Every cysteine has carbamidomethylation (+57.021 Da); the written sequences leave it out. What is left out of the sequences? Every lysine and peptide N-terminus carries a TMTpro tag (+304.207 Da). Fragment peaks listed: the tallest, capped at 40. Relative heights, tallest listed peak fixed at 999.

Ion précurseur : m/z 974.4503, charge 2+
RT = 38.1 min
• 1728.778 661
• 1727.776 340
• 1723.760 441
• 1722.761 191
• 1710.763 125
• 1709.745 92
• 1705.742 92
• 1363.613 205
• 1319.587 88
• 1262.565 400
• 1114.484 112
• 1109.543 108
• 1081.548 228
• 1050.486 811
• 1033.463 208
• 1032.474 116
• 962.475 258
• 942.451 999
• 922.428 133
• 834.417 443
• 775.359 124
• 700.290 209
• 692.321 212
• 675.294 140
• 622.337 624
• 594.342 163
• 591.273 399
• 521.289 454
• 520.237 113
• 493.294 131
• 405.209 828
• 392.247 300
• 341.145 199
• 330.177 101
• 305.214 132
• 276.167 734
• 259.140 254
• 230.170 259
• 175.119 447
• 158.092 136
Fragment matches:
y1-NH3+: 158.09
y1+: 175.12
y2-NH3+: 259.14
y2+: 276.17
cleaved tag: 305.21
internal PDQ: 341.15
b1+: 392.25
y3+: 405.21
a2+: 493.29
y4+: 520.24
b2+: 521.29
y5+: 591.27
a3+: 594.34
b3+: 622.34
y6-NH3+: 675.29
y6+: 692.32
y7-CH4SO+: 775.36
b5+: 834.42
y8-CH4SO+: 922.43
precursor-CH4SO++: 942.45
b6+: 962.48
y9-CH4SO+: 1050.49
a7+: 1081.55
b7+: 1109.54
y9+: 1114.48
y11-CH4SO+: 1262.57
y12-CH4SO+: 1363.61
Proposed sequence: SETPDQFM(ox)TADETR
Reliability: firm
Competing matches: n/a
Calculated mass: 1946.8852 Da; Mass error: +0.4 ppm; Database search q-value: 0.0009; Precursor neutral mass: 1946.886 Da; Peptide ends: one end was not made by the enzyme; Residues the ladder does not order: P4-D5

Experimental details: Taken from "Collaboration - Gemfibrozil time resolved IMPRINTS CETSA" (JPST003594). Species: Homo sapiens. Sample conditions: strain: PC3; fraction: 18. Proteins were cut into peptides with trypsin. Instrument = Q Exactive; fragmentation = HCD.